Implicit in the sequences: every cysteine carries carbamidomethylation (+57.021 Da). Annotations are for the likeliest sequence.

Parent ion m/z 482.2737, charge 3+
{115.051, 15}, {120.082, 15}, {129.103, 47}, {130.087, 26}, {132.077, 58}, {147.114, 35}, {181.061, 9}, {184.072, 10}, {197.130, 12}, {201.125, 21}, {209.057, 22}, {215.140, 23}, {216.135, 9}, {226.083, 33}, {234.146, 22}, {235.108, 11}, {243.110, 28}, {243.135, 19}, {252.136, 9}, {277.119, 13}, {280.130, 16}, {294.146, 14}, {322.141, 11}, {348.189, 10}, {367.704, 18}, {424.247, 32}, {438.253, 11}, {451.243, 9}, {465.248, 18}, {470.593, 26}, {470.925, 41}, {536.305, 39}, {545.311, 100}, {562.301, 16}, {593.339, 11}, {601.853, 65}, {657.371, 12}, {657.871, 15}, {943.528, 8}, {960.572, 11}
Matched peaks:
545.311: y9 2+
601.853: y10 2+
129.103: y1-H2O
536.305: y9-H2O 2+
147.114: y1
226.083: b2-NH3
424.247: y7 2+
243.110: b2
130.087: y1-NH3
215.140: int. LE-CO
234.146: y2
243.135: int. LE
367.704: y6 2+
657.871: y11-NH3 2+ isotope
657.371: y11-NH3 2+
960.572: y8
593.339: y10-NH3 2+
348.189: y3
216.135: y2-H2O
Potential peptides:
* NQLELLRVMNSK | 0.99
PTMs: none; Formula: C61H109N19O19S; Mass error: +8.6 ppm; Explained intensity: 60%; Backbone bonds with an ion: 8 of 11

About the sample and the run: The specimen is from Homo sapiens. The sample: method: Q Exactive, LC-MS/MS. The digesting enzyme was trypsin. Fragmentation used: HCD.